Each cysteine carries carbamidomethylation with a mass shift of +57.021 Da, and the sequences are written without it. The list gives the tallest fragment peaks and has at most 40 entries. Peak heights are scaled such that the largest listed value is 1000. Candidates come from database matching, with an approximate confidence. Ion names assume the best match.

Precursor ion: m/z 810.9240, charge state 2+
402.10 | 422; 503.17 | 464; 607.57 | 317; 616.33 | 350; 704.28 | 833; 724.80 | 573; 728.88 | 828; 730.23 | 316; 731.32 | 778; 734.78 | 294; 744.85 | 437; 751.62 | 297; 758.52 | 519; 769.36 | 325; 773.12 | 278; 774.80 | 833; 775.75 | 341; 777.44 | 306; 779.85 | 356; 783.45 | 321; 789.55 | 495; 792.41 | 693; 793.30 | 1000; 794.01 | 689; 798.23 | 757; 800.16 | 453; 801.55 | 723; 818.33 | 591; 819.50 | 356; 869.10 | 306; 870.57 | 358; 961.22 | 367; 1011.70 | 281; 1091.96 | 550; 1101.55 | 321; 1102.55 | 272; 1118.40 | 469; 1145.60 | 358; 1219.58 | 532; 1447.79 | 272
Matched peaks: 402.10: y4, 503.17: y5 +T, 616.33: y6 +L, 731.32: y7 +D, 818.33: y8 +S, 1447.79: y15, 724.80: y15 2+, 704.28: b7, 1118.40: b11, 1219.58: b12 +T, 801.55: prec-H2O 2+, 819.50: y8 isotope
Proposed peptide: [Acetyl]-MFGVGGIVSDLTGGLR (prob. 0.90)
Modified residues: acetylation on the N-terminus | Molecular formula: C71H117N19O22S | Theoretical neutral mass: 1619.8341 Da | Share of listed intensity explained: 33% | Backbone bonds with an ion: 7 of 15 | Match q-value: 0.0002

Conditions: The sample was digested using trypsin. Fragmentation was done with CID. Low-resolution MS/MS; allow 0.5 m/z on fragment masses.